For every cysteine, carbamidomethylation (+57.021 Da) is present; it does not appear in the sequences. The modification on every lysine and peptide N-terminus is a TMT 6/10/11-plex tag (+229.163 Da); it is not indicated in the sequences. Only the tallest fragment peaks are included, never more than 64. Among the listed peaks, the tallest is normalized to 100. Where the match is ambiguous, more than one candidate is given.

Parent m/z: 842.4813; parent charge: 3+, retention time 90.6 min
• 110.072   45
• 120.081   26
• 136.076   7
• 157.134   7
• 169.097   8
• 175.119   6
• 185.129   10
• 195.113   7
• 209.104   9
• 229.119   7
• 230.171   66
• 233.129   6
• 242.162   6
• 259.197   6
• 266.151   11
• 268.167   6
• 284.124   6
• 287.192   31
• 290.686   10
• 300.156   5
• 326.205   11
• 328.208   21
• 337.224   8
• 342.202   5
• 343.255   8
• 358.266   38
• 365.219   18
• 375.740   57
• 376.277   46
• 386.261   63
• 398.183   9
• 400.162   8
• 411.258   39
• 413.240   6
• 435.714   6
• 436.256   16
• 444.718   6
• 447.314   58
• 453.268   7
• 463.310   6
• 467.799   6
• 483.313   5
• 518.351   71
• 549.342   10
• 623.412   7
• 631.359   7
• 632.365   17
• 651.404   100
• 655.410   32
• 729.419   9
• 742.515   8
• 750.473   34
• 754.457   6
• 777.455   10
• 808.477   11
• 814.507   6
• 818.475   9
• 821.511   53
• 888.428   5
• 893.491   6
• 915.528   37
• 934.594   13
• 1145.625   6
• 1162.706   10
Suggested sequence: GVPPAVALLDFATEPYHAAK - very strong
Modifications: only the fixed ones | Chemical formula: C113[13C]8H187N25[15N]2O31 | Calculated mass: 2524.4095 Da | Precursor mass error: +5.0 ppm | Backbone bonds with an ion: 15 of 19 | Protein match: Chondroitin sulfate proteoglycan 4 (Cspg4, Q8VHY0) | Protein positions: 2155-2174 | Neutral mass: 2524.422 Da | Residues whose order the peaks leave open: P4-A5, L9-D10, F11-A12, T13-E14
Identified fragments: 376.28 (y1 +K); 447.31 (y2 +A); 518.35 (y3 +A); 655.41 (y4 +H); 328.21 (y4²⁺); 818.48 (y5 +Y); 915.53 (y6 +P); 1145.63 (y8 +TE); 287.19 (b1 +G); 386.26 (b2 +V); 483.31 (b3 +P); 651.40 (b5 +PA); 750.47 (b6 +V); 821.51 (b7 +A); 934.59 (b8 +L); 1162.71 (b10 +LD); 259.20 (a1); 358.27 (a2); 623.41 (a5); 157.13 (internal-AL-CO); 169.10 (internal-PA); 185.13 (internal-AL); 195.11 (internal-PP); 209.10 (internal-HA); 229.12 (internal-LD); 266.15 (internal-PPA); 268.17 (internal-PAV); 342.20 (internal-LLD); 365.22 (internal-VPPA); 398.18 (internal-PYH); 413.24 (internal-ALLD); 436.26 (internal-PPAVA); 549.34 (internal-PPAVAL); 110.07 (immonium H); 120.08 (immonium F); 136.08 (immonium Y); 230.17 (intact tag)

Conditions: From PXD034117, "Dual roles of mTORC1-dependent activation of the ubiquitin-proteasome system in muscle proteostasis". Organism: Mus musculus. Gastrocnemius or tibialis anterior lysed in SDC, trypsin digested, TMT 10-plex labeled, high-pH fractionated into 12 fractions; nanoLC (EASY-nLC 1000, C18, 90 min gradient) on Q Exactive HF, HCD. Conditions of this sample: material: skeletal muscle. Cleavage enzyme: trypsin. Data were collected on Q Exactive HF.